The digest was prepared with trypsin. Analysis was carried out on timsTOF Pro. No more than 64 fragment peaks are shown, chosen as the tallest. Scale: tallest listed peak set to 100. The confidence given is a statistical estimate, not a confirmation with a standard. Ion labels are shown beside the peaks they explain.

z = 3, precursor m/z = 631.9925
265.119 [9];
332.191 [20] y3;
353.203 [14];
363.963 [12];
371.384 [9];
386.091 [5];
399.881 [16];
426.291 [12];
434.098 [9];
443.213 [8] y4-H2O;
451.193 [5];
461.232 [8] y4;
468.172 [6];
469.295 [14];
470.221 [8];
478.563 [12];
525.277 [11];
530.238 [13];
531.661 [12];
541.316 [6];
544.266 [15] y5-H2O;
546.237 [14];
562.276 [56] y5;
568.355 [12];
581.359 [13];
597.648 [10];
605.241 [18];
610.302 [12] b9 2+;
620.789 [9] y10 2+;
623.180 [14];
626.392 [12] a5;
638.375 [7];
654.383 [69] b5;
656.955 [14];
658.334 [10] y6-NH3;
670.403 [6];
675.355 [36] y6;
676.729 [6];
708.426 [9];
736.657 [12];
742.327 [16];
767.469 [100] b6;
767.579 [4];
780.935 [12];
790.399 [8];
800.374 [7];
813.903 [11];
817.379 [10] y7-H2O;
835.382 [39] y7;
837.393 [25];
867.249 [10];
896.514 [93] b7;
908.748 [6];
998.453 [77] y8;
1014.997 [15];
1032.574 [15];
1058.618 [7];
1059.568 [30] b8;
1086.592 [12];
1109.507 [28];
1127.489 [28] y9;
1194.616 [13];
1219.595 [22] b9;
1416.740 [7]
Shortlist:
1. (cam)-VLRDLIEYC(cam)LTEGQK (prob. 0.25)
2. VLRD(cam)LIEYC(cam)LTEGQK (prob. 0.20)